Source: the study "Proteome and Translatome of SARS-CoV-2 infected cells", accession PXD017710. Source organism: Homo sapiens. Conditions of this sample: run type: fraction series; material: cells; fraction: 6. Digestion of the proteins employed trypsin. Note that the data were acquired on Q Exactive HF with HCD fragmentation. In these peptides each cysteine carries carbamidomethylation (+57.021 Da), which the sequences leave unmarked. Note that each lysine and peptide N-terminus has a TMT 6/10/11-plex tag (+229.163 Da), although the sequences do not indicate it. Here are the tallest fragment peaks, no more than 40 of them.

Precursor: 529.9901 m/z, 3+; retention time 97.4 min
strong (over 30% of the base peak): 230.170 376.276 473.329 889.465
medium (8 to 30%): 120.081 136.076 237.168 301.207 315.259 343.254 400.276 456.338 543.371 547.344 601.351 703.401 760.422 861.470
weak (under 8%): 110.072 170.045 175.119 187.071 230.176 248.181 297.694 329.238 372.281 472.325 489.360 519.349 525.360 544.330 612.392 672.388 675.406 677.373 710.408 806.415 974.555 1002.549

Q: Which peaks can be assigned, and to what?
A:
376.276 y1+
473.329 y2+
237.168 y2++
343.254 b1+
456.338 b2+
543.371 b3+
703.401 b4+
760.422 b5+
889.465 b6+
1002.549 b7+
525.360 b3-H2O+
315.259 a1+
675.406 a4+
861.470 a6+
974.555 a7+
187.071 GE internal
230.170 whole tag

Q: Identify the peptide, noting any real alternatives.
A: ILSCGELIPK (0.99)